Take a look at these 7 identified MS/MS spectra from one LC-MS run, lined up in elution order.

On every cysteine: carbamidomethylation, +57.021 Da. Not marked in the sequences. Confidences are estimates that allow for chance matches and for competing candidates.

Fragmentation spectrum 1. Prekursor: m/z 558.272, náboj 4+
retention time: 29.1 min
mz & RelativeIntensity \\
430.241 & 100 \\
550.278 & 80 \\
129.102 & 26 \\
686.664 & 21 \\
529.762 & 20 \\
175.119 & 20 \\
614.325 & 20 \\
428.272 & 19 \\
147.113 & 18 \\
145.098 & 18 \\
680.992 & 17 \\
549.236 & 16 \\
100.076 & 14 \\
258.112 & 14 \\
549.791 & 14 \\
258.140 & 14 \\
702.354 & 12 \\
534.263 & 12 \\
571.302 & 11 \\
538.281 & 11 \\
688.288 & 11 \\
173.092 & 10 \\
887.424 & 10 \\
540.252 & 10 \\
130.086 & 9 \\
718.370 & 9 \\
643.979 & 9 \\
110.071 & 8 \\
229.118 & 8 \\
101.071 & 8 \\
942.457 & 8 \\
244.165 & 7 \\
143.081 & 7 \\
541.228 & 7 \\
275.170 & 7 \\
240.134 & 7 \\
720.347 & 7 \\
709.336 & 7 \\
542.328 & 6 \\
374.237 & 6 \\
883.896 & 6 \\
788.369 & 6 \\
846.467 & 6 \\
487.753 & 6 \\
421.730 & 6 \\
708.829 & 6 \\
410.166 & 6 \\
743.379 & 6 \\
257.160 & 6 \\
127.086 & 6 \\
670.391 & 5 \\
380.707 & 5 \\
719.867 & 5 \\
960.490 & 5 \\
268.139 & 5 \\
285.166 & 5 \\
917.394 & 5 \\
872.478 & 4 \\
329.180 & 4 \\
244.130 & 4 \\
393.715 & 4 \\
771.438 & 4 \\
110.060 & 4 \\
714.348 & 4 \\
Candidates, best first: {"ATQRPPYCDGTHKSEQVQK": 0.99}
Protein: CDGSH iron-sulfur domain-containing protein 3, mitochondrial (Cisd3, B1AR13); Organism: Mus musculus; Precursor neutral mass: 2229.059 Da; Order not shown by the fragments: R4-Y7, C8-D9, G10-H12, S14-Q16
Explained peaks: y1 = 147.113; y2 = 275.170; y3 = 374.237; y6 = 718.370; y7 = 846.467; y10(2+) = 571.302; y12(2+) = 708.829; y16(3+) = 643.979; y17(3+) = 686.664; y18(3+) = 720.347; b2 = 173.092; y1-H2O = 129.102; y1-NH3 = 130.086; y2-H2O = 257.160; a2 = 145.098; imm(Q) = 101.071; imm(H) = 110.071; y12(2+) M+1 = 709.336

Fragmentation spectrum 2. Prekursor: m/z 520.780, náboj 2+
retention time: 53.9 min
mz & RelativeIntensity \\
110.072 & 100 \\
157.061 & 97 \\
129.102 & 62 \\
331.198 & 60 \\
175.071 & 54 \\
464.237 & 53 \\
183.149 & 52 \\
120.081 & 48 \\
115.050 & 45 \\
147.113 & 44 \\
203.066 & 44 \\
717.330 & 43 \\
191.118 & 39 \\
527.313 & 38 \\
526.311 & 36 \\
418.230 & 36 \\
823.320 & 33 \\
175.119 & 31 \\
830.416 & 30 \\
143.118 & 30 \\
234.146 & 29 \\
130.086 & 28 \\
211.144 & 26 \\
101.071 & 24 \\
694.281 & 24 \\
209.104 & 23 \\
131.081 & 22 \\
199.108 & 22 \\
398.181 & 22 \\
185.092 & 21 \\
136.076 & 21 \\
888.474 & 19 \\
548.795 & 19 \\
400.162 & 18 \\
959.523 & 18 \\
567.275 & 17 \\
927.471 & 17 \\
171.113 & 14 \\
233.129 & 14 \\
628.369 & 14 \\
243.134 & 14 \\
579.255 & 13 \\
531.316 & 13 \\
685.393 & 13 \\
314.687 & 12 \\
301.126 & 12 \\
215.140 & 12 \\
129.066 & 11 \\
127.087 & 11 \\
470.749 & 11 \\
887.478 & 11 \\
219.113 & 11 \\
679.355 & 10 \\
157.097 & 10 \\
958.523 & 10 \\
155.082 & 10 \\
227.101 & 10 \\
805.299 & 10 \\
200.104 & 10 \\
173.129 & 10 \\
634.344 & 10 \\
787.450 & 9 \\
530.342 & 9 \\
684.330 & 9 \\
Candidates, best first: {"LPIGNHFDK": 0.99}
Protein: NADH dehydrogenase [ubiquinone] 1 alpha subcomplex assembly factor 4 (Ndufaf4, Q9D1H6); Organism: Mus musculus; Precursor neutral mass: 1039.545 Da; Order not shown by the fragments: G4-D8
Explained peaks: y1 = 147.113; y6 = 717.330; y7 = 830.416; y8 = 927.471; y8(2+) = 464.237; b2 = 211.144; y1-H2O = 129.102; y1-NH3 = 130.086; a2 = 183.149; internal HFD = 400.162; imm(H) = 110.072; imm(F) = 120.081

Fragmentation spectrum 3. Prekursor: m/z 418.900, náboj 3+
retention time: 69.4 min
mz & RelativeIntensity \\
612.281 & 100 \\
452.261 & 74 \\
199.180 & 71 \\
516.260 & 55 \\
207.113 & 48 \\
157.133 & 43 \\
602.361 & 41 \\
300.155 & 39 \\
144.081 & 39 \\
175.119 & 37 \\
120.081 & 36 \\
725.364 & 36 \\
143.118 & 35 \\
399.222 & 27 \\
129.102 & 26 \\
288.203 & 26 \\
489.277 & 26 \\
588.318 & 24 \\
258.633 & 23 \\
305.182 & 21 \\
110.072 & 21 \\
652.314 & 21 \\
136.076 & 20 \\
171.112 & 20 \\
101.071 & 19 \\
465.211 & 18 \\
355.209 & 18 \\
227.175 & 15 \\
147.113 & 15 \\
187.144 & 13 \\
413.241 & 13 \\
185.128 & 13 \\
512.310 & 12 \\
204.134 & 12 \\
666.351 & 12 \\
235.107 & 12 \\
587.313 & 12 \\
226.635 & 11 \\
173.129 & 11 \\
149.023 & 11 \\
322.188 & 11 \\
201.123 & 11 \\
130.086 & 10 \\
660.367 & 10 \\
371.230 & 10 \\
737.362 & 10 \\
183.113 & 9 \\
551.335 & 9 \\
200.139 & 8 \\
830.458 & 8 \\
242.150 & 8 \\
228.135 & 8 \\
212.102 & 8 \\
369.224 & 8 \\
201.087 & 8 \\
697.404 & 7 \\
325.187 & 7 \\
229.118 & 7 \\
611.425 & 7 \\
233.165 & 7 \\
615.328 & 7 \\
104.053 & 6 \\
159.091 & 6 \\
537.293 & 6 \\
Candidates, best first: {"VAEVLQVPPM(ox)R": 0.99}
Protein: NADH dehydrogenase [ubiquinone] flavoprotein 2, mitochondrial (Ndufv2, Q9D6J6); Organism: Mus musculus; Precursor neutral mass: 1253.678 Da; Order not shown by the fragments: V1-A2, P8-M10
Explained peaks: y1 = 175.119; y4 = 516.260; y4(2+) = 258.633; y5 = 615.328; b2 = 171.112; b3 = 300.155; b4 = 399.222; b5 = 512.310; y3-CH4SO = 355.209; y4-CH4SO = 452.261; y4-CH4SO(2+) = 226.635; a2 = 143.118; a4 = 371.230; imm(Q) = 101.071; imm(M) = 104.053

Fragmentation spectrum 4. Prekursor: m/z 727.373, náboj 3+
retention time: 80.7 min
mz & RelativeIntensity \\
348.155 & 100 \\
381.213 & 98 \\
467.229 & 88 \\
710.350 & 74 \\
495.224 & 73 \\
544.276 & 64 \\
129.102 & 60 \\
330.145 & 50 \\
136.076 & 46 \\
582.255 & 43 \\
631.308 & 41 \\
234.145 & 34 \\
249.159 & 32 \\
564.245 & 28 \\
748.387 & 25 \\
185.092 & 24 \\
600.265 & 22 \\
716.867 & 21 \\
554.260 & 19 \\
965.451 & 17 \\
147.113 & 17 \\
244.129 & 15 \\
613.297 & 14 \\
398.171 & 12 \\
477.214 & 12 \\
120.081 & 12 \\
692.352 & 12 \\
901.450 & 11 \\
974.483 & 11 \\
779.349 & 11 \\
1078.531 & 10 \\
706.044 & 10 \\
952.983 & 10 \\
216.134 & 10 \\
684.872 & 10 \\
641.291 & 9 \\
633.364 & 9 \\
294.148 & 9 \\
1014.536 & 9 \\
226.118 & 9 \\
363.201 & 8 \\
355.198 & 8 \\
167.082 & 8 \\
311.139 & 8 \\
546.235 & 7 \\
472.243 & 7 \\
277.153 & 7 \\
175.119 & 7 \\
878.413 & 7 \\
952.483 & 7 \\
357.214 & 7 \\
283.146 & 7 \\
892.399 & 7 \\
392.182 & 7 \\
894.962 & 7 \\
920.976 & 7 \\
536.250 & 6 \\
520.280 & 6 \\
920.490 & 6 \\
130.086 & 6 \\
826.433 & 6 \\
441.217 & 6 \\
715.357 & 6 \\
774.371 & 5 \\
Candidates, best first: {"LYDKIDPEKLSVNSHFM(ox)K": 0.99}
Protein: Acyl carrier protein, mitochondrial (Ndufab1, Q9CR21); Organism: Mus musculus; Precursor neutral mass: 2179.097 Da; Order not shown by the fragments: L1-Y2, P7-E8, N13-H15
Explained peaks: y1 = 147.113; y2 = 294.148; y3 = 441.217; y6 = 779.349; y7 = 878.413; y8 = 965.451; y9 = 1078.531; y12(2+) = 716.867; y15(2+) = 894.962; y16(2+) = 952.483; b2 = 277.153; b3 = 392.182; b4 = 520.280; b5 = 633.364; b6 = 748.387; b8 = 974.483; y1-H2O = 129.102; y1-NH3 = 130.086; y6-CH4SO = 715.357; y8-CH4SO = 901.450; y9-CH4SO = 1014.536; y16-CH4SO(2+) = 920.490; a2 = 249.159; precursor-CH4SO(3+) = 706.044; internal PEK = 355.198; internal DKI = 357.214; internal DKID = 472.243; imm(F) = 120.081; imm(Y) = 136.076; y16(2+) M+1 = 952.983

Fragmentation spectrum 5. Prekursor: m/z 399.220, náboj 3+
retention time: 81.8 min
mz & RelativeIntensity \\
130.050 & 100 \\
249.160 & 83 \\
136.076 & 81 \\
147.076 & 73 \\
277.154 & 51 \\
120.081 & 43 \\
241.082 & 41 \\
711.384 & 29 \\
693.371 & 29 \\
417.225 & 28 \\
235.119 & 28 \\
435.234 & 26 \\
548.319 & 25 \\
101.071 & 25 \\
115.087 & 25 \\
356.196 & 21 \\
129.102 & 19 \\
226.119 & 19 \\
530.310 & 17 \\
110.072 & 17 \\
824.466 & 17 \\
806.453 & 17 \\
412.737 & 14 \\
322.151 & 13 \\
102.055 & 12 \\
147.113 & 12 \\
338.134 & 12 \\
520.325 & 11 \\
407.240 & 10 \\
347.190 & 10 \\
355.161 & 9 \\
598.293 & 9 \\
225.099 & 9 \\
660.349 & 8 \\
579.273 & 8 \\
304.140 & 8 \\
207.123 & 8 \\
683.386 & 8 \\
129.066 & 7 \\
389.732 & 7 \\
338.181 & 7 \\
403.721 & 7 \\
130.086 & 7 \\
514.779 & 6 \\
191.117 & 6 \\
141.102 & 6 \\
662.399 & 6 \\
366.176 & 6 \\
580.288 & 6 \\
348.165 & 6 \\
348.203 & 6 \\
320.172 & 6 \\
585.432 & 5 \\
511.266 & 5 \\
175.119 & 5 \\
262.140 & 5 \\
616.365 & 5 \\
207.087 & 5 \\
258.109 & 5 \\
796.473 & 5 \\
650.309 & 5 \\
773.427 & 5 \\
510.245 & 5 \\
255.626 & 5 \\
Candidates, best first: {"IYLPHSLPQQ": 0.90}
Precursor neutral mass: 1194.638 Da; Order not shown by the fragments: I1-Y2, L3-S6, P8-Q9
Explained peaks: y1 = 147.076; b2 = 277.154; b6 = 711.384; b6(2+) = 356.196; b7 = 824.466; b7(2+) = 412.737; y1-H2O = 129.066; y1-NH3 = 130.050; y2-NH3 = 258.109; y3-NH3 = 355.161; b6-H2O = 693.371; b6-H2O(2+) = 347.190; b7-H2O = 806.453; a2 = 249.160; a6 = 683.386; a7 = 796.473; internal HS-H2O = 207.087; internal PH-CO = 207.123; internal HS = 225.099; internal PQ = 226.119; internal PH = 235.119; internal PHS-H2O = 304.140; internal HSL-H2O = 320.172; internal PHS = 322.151; internal HSL = 338.181; internal LPH = 348.203; internal LPHS = 435.234; internal YLPH = 511.266; internal PHSLPQ = 660.349; imm(Q) = 101.071; imm(H) = 110.072; imm(Y) = 136.076

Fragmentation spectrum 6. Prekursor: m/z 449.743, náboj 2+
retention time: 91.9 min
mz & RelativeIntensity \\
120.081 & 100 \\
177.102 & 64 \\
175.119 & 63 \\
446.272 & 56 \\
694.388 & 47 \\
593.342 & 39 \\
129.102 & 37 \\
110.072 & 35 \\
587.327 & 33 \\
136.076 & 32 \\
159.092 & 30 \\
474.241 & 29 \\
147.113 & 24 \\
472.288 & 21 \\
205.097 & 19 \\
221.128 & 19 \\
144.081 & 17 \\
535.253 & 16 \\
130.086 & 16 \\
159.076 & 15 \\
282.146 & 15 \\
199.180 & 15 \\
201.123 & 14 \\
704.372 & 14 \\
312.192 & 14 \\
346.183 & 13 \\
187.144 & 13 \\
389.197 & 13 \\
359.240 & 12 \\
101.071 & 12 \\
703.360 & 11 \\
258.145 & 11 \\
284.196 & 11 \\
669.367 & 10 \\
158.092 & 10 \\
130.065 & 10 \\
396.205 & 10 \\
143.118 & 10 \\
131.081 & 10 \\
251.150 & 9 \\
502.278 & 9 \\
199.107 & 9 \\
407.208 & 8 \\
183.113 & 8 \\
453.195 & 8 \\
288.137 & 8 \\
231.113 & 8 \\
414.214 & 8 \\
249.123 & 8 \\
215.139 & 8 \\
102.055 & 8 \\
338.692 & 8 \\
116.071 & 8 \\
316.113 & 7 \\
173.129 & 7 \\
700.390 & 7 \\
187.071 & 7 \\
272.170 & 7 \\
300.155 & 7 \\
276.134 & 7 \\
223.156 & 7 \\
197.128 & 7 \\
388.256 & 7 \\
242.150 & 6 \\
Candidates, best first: {"GFTFSALR": 0.99}
Protein: Transmembrane protein 135 (Tmem135, Q9CYV5); Organism: Mus musculus; Precursor neutral mass: 897.471 Da; Order not shown by the fragments: G1-F2, A6-L7
Explained peaks: y1 = 175.119; y3 = 359.240; y4 = 446.272; y5 = 593.342; y6 = 694.388; b2 = 205.097; y1-NH3 = 158.092; y6-H2O(2+) = 338.692; b3-H2O = 288.137; a2 = 177.102; imm(F) = 120.081

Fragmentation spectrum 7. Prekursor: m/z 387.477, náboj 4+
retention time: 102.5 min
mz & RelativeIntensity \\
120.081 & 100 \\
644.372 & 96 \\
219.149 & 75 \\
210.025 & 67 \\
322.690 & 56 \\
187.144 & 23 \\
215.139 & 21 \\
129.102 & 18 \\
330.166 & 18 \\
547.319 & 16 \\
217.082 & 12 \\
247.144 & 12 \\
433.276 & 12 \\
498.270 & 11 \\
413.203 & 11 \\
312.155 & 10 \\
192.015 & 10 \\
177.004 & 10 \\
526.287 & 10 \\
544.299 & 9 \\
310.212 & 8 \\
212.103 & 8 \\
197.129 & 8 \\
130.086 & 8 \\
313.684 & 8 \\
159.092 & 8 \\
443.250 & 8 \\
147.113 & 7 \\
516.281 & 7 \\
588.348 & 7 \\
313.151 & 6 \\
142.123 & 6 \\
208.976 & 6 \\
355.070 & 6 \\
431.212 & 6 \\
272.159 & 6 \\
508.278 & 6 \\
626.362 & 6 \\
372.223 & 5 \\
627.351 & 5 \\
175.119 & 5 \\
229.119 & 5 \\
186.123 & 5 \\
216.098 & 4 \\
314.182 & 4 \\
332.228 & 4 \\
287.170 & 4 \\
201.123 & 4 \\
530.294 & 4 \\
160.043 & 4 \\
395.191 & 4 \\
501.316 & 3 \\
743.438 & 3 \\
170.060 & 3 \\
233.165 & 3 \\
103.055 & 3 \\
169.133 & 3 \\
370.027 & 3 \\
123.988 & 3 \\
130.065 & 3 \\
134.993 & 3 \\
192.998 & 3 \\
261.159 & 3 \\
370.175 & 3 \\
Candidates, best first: {"LTLDTIFVPNTGKK": 0.99}
Protein: Non-selective voltage-gated ion channel VDAC3 (Vdac3, Q60931); Organism: Mus musculus; Precursor neutral mass: 1545.879 Da; Order not shown by the fragments: L1-T2, L3-D4, I6-F7, G12-K13
Explained peaks: y1 = 147.113; y3 = 332.228; y4 = 433.276; y5 = 547.319; y6 = 644.372; y6(2+) = 322.690; y7 = 743.438; y7(2+) = 372.223; b2 = 215.139; b4 = 443.250; b5 = 544.299; y1-H2O = 129.102; y1-NH3 = 130.086; y5-NH3 = 530.294; y6-H2O = 626.362; y6-NH3 = 627.351; y6-H2O(2+) = 313.684; b2-H2O = 197.129; b3-H2O = 310.212; b5-H2O = 526.287; a2 = 187.144; internal GK = 186.123; internal LD-CO = 201.123; internal PN = 212.103; internal NT = 216.098; internal DT = 217.082; internal FV-CO = 219.149; internal LD = 229.119; internal IF-CO = 233.165; internal FV = 247.144; internal IF = 261.159; internal TGK = 287.170; internal TLD-H2O = 312.155; internal PNT = 313.151; internal TLD = 330.166; internal PNTG = 370.175; internal TLDT = 431.212; internal PNTGK = 498.270; imm(F) = 120.081

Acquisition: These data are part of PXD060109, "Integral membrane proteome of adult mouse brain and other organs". The sample was prepared from Mus musculus. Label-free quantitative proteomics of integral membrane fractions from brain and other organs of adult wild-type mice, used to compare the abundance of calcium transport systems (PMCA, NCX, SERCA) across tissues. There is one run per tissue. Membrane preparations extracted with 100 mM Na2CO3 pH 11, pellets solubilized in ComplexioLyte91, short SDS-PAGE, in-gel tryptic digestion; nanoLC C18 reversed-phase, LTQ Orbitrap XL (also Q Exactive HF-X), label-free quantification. Sample details: genotype: wild type; material: heart; extract: integral membrane fraction (carbonate-extracted); time: adult. The proteins had been digested by trypsin.